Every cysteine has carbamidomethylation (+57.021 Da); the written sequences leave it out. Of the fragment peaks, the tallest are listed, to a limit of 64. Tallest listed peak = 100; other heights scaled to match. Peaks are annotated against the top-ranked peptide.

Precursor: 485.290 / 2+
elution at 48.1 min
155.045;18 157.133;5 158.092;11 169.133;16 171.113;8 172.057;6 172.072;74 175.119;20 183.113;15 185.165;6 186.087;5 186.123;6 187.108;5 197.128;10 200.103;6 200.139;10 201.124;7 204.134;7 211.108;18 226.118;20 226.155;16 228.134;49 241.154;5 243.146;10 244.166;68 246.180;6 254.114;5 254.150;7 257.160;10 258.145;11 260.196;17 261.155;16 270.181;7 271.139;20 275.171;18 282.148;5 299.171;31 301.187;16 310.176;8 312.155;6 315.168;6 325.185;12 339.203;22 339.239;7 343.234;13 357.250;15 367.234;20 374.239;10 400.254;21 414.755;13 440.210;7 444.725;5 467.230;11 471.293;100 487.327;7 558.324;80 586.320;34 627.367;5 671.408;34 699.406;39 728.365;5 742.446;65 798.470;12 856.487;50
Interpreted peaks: 158.092 int(NA-CO), 169.133 int(PV-CO), 183.113 int(IS-H2O), 186.087 int(NA), 197.128 int(PV), 200.139 a2, 201.124 int(IS), 211.108 b2-NH3, 226.118 int(AGP), 228.134 b2, 246.180 y2, 254.150 int(GPV), 282.148 b3-NH3, 299.171 b3, 325.185 int(AGPV), 343.234 y3, 400.254 y4, 471.293 y5, 558.324 y6, 671.408 y7, 742.446 y8, 856.487 y9
Rank 1: INAISAGPVK (confident)
Molecular formula: C43H76N12O13
Explained intensity: 49%
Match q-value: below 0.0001
Protein match: Enoyl-[acyl-carrier-protein] reductase [NADH] FabI (fabI, O67505)
Protein's organism: Aquifex aeolicus
Further peaks fit a co-eluting peptide: GNVLDPVQK/2 at m/z 485.27, with 172.072 b2, 271.139 b3, 275.171 y2, 374.239 y3, 586.320 y5, 699.406 y6, 798.470 y7

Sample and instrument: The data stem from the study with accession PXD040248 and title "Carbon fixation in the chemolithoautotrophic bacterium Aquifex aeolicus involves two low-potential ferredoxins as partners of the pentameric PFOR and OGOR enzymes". Sample species: Aquifex aeolicus. Conditions of this sample: strain: VF5; material: cells; medium: SME mineral medium with thiosulfate under H2/CO2; time: late exponential phase; extract: total protein extract (5% SDS), S-Trap digestion. Enzyme: trypsin. MS/MS on Q Exactive, fragmentation by HCD.